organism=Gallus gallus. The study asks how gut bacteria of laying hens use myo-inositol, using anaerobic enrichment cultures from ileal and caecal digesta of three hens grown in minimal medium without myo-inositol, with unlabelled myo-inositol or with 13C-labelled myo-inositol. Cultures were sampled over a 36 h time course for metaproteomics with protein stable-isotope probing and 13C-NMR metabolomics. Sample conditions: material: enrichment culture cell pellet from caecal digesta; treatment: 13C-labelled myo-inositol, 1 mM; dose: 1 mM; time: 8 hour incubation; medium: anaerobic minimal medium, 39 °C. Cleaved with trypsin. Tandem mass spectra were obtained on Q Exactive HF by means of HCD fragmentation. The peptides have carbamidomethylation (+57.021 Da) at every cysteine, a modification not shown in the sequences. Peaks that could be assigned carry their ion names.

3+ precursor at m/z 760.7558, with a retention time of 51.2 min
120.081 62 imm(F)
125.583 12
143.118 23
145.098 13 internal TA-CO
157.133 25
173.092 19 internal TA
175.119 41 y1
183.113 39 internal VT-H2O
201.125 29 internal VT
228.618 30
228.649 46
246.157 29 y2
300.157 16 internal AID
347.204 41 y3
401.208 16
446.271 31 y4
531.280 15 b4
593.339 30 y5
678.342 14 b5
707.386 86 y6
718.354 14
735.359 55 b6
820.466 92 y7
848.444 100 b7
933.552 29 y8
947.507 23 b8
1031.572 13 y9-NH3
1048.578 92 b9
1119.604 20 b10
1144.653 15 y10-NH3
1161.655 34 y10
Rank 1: RQM[Oxidation]VFGIVTAIDLLNFVTAR
Confidence: 99%
Other candidates: none close
Formula: C103H170N28O28S
Calculated mass: 2279.2460 Da
Matched intensity: 85%
From protein: Cystathionine beta-synthase (CBS, A0A8V0Y6C9)
Location: 554-573
Species: Gallus gallus
Precursor neutral mass: 2279.246 Da